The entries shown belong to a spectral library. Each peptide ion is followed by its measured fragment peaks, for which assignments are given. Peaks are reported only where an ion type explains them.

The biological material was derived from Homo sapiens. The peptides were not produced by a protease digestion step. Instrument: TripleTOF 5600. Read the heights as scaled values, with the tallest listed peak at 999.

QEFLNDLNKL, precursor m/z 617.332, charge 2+
{86.095, 999} = imm L/I
{120.079, 914} = imm F
{230.117, 407} = a2
{240.098, 388} = b2-H2O
{260.196, 464} = y2
{374.242, 268} = y3
{387.166, 327} = b3-H2O
{602.345, 235} = y5
{698.381, 303} = y6-H2O
{716.397, 610} = y6
{729.322, 662} = b6-H2O
{829.474, 215} = y7
{842.411, 280} = b7-H2O
{956.455, 402} = b8-H2O
{976.551, 564} = y8
{1102.546, 457} = b9
Certainty: 99%

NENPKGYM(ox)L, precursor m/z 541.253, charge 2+
{70.066, 189} = imm P
{132.100, 133} = y1
{226.085, 246} = b2-H2O
{244.095, 499} = b2
{279.136, 150} = y2
{358.139, 158} = b3
{475.706, 172} = b8++
{509.256, 602} = precursor-CH4SO++
{532.252, 267} = precursor-H2O++
{593.278, 542} = PKGYM(ox) internal
{623.281, 283} = b6-NH3
{627.311, 283} = y5
{724.372, 999} = y6
{803.357, 104} = b7
{838.423, 425} = y7
{950.412, 225} = b8
Certainty: 99%

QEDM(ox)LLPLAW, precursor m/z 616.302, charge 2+
{159.089, 119} = imm W
{205.096, 999} = y1
{276.133, 681} = y2
{376.150, 209} = DM(ox)L internal
{503.141, 391} = b4-NH3
{520.169, 106} = b4
{605.256, 143} = a5
{633.256, 452} = b5
{682.337, 171} = b6-CH4SO
{728.324, 203} = b6-H2O
{746.334, 865} = b6
{956.470, 189} = b8
{1027.502, 215} = b9
Certainty: 99%